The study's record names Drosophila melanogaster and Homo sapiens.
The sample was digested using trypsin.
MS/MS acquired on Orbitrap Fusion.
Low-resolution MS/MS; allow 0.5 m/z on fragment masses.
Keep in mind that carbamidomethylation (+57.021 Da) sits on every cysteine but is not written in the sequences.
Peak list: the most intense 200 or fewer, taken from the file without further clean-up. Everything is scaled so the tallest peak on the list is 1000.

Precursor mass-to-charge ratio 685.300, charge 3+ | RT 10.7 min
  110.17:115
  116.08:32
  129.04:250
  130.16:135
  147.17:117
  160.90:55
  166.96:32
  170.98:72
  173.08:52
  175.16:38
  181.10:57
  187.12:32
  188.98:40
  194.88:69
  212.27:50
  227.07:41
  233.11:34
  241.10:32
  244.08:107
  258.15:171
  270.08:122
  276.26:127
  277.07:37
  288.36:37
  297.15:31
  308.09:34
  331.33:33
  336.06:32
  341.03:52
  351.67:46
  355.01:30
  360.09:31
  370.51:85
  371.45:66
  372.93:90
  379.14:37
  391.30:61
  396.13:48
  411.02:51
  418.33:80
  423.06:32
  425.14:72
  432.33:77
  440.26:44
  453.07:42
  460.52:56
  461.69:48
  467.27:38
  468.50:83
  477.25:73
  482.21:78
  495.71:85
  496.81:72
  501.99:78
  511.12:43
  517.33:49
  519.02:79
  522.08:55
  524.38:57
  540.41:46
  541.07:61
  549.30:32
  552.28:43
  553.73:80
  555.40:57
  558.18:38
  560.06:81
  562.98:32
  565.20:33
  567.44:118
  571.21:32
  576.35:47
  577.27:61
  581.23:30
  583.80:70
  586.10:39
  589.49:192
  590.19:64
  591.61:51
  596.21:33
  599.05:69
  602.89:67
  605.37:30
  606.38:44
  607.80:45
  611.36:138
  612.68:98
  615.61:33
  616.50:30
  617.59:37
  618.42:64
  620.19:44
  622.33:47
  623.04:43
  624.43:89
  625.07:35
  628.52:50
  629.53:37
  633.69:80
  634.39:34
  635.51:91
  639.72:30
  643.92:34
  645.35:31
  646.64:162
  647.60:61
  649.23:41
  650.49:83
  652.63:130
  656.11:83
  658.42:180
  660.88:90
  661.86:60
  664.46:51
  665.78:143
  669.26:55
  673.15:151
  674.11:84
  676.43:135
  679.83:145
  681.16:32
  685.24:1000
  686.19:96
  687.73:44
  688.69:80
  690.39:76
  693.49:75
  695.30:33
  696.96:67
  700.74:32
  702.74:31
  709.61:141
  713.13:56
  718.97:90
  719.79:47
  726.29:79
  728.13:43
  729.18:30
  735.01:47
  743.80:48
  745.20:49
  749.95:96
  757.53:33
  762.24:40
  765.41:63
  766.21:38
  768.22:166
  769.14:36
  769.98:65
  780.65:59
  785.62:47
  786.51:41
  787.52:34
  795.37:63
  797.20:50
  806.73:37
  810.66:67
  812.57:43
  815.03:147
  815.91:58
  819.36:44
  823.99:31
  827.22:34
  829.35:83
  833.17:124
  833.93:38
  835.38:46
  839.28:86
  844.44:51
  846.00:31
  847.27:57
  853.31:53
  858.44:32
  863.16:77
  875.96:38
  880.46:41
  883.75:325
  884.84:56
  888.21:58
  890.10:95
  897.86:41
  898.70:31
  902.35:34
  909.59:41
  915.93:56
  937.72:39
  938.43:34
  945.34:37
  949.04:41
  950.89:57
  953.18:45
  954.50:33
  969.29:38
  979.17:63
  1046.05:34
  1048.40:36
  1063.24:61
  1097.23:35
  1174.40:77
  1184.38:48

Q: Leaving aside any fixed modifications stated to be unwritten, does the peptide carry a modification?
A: The answer is no.

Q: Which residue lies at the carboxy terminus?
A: Lysine (K)

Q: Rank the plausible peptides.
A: STVHGIMHENDAQDQDEK (secure, 99%)

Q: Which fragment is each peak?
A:
  147.17 y1
  276.26 y2
  391.30 y3
  634.39 y5
  762.24 y6
  883.75 y15++
  482.21 b5
  611.36 b11++
  646.64 b12++
  768.22 b14++
  890.10 b16++
  110.17 H immonium